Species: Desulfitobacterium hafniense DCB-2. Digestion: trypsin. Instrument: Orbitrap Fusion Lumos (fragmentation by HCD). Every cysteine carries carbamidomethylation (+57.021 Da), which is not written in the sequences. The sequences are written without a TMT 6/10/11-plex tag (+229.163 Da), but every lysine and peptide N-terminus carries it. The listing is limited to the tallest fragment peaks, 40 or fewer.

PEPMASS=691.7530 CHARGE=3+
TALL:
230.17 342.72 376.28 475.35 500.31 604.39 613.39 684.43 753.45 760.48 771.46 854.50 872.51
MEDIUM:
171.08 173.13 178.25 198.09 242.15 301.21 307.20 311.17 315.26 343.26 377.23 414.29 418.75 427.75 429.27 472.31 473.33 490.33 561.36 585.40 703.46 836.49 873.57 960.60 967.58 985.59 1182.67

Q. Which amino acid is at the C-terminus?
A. Lysine, i.e. K.

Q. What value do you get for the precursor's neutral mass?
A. 2072.237 Da, i.e. (m/z − 1.00728) × 3.

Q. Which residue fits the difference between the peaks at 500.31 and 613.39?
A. A residue mass of 113.08, that of leucine or isoleucine (L/I), matches the observed gap of 113.08.

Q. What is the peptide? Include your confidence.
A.
- AAGALASTLQSIGVEVK | 99%

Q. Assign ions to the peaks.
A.
mz,ion
613.39,b5
760.48,y5
500.31,b4
376.28,y1
684.43,b6
604.39,y3
854.50,b8-H2O
475.35,y2
230.17,tag ion
872.51,b8
753.45,b7-H2O
771.46,b7
703.46,y4
960.60,y7
429.27,b3
873.57,y6
985.59,b9
967.58,b9-H2O
472.31,a4
1182.67,b11-H2O
301.21,b1
585.40,a5
242.15,internal LQ